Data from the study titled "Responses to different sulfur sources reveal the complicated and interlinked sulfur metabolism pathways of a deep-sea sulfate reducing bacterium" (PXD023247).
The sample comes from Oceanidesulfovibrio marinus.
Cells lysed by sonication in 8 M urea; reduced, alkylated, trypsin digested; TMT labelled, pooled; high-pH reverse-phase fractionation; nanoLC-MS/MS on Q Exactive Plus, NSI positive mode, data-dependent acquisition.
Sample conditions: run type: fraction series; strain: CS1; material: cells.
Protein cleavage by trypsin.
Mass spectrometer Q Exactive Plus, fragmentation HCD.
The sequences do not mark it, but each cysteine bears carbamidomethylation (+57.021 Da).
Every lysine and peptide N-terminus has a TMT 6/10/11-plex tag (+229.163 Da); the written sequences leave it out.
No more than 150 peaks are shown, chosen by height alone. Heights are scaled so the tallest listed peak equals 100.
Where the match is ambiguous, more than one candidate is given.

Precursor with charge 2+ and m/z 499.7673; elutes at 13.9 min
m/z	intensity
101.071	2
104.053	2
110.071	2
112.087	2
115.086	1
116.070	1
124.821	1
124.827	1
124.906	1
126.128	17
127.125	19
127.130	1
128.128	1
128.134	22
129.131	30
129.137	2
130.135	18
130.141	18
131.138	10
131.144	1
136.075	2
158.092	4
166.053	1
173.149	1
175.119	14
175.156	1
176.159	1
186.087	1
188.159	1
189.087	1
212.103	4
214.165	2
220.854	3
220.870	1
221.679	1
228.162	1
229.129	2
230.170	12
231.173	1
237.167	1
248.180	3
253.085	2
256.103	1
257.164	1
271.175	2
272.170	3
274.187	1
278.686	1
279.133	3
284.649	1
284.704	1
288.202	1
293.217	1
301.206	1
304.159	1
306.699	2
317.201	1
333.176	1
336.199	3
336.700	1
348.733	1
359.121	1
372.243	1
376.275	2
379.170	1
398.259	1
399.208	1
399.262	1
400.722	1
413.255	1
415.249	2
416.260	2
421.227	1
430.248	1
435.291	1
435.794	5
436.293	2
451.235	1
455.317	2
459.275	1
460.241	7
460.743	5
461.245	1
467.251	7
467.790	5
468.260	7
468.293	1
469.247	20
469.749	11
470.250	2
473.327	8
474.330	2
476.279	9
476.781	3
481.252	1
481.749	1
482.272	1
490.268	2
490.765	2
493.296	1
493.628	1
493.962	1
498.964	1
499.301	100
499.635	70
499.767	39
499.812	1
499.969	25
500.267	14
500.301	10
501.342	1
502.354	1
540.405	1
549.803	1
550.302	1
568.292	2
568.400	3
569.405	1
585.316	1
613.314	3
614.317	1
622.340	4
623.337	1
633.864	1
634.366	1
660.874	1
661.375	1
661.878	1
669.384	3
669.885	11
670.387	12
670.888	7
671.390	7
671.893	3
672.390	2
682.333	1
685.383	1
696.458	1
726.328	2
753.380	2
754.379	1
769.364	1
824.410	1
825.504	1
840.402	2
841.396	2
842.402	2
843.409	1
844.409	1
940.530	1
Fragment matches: 499.77 -> p^2 | 129.13 -> reporter ion | 128.13 -> reporter ion | 127.13 -> reporter ion | 130.14 -> reporter ion | 130.14 -> reporter ion | 126.13 -> reporter ion | 500.27 -> p^2 M+1 | 175.12 -> y1 | 230.17 -> tag ion | 131.14 -> reporter ion | 622.34 -> b4 | 158.09 -> y1-17 | 490.77 -> p-18^2 | 229.13 -> y2-17 | 753.38 -> b5 | 136.08 -> Imm-Y | 104.05 -> Imm-M | 129.14 -> reporter ion | 112.09 -> Imm-R-17 | 459.28 -> b3 | 128.13 -> reporter ion | 127.13 -> reporter ion | 317.20 -> b1 | 824.41 -> b6 | 231.17 -> tag ion M+1 | 131.14 -> reporter ion | 682.33 -> y6 | 754.38 -> b5 M+1 | 623.34 -> b4 M+1
Assignment: SAAYMAR (prob. 90%)
Molecular formula: C40[13C]4H72N11[15N]O12S; Precursor error: -1.7 ppm; Matched intensity: 35%; Protein match: S-adenosylmethionine synthase (metK, A0A6P1ZJX8); Location: 278-284; Protein's organism: Oceanidesulfovibrio marinus; Neutral mass: 997.520 Da; Order not shown by the fragments: none